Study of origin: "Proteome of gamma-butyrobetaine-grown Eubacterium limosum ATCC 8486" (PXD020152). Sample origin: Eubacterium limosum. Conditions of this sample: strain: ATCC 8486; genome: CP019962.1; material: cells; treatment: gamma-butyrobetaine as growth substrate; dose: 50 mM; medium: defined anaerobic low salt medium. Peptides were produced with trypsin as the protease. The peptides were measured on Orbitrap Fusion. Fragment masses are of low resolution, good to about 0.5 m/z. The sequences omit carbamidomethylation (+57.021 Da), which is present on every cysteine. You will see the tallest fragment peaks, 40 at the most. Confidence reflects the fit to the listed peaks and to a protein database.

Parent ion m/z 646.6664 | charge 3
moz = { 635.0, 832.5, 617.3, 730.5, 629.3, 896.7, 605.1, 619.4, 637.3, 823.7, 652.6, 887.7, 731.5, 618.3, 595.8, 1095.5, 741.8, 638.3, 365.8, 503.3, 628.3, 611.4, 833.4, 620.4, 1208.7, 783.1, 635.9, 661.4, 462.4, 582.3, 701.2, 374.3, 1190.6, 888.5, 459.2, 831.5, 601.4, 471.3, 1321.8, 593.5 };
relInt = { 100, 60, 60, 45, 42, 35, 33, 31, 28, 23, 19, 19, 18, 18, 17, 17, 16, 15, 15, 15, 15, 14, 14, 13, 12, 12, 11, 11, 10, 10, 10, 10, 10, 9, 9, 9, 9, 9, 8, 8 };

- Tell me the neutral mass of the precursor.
  That works out to 1936.977 Da: (m/z − 1.00728) × 3.

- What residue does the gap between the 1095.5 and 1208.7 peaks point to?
  They sit 113.2 apart, and that matches leucine or isoleucine (L/I) (residue mass 113.1).

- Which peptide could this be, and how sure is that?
  EFFNVTLDEIINEVQK (prob. 0.99)

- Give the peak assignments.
  b14(2+)	832.5
y5	617.3
y6	730.5
b15(2+)	896.7
b10(2+)	605.1
b5	637.3
b14-18(2+)	823.7
b15-18(2+)	887.7
y6+i	731.5
y5+i	618.3
b10-18(2+)	595.8
b9	1095.5
b5+i	638.3
y6(2+)	365.8
y4	503.3
b10	1208.7
b13(2+)	783.1
b11(2+)	661.4
y12(2+)	701.2
y3	374.3
y14(2+)	831.5
b11	1321.8

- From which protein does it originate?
  Bacteriophage T5 Orf172 DNA-binding domain-containing protein (B2M23_11170, A0AAC9QV25), residues 411 to 426.